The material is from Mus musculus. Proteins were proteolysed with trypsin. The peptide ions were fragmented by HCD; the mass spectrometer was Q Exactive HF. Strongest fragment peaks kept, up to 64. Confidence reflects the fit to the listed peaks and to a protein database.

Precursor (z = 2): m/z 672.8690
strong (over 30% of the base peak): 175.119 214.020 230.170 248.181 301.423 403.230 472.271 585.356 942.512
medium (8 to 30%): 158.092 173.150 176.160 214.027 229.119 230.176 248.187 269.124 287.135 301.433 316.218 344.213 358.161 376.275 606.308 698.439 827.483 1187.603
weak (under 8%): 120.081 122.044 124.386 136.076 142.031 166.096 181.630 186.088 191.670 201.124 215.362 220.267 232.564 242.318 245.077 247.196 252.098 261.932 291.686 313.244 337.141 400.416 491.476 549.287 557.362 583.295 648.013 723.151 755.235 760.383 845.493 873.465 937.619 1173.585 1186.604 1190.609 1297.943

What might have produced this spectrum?
[TMT6plex]-NQLIEDVER
Estimated probability: 99%

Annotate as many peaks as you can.
- 158.09: y1-NH3
- 175.12: y1
- 230.17: cleaved tag
- 287.14: y2-NH3
- 316.22: a1
- 344.21: b1
- 358.16: int IED
- 403.23: y3
- 472.27: b2
- 557.36: a3
- 585.36: b3
- 698.44: b4
- 760.38: y6
- 827.48: b5
- 873.47: y7
- 942.51: b6

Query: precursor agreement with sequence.
Calculation gives m/z 672.8697, hence an error of -1.0 ppm.

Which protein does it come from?
Angiotensin-converting enzyme 2 (Ace2, Q8R0I0), residues 220 to 228.

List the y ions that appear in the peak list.
y1, y3, y6 and y7.

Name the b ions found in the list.
b1, b2, b3, b4, b5 and b6.